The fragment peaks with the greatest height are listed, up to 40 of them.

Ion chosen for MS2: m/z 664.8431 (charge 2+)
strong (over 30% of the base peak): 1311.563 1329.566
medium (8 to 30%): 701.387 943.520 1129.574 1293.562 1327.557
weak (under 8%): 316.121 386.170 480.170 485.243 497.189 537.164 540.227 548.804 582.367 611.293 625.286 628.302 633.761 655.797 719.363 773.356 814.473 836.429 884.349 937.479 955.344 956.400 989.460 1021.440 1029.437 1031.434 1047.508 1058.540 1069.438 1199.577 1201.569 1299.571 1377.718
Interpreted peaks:
| m/z | ion |
|---|---|
| 386.170 | b4 |
| 628.302 | b6 |
| 701.387 | y7 |
| 814.473 | y8 |
| 943.520 | y9 |
| 1058.540 | y10 |
| 1129.574 | y11 |
Putative peptide: AQADELPSQ(+0.98)LAGK [0.70]

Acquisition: In terms of species, the sample is from Phytophthora nicotianae. Conditions of this sample: material: zoospore flagella membrane fraction; time: zoospore stage; medium: V8 liquid medium, then 2% water agar for 7 days, zoospores released in water; extract: membrane-enriched (Mem-PER), SDS-PAGE gel band in-gel tryptic digest. Protein digestion was performed with trypsin. What were the spectra measured on? timsTOF Pro.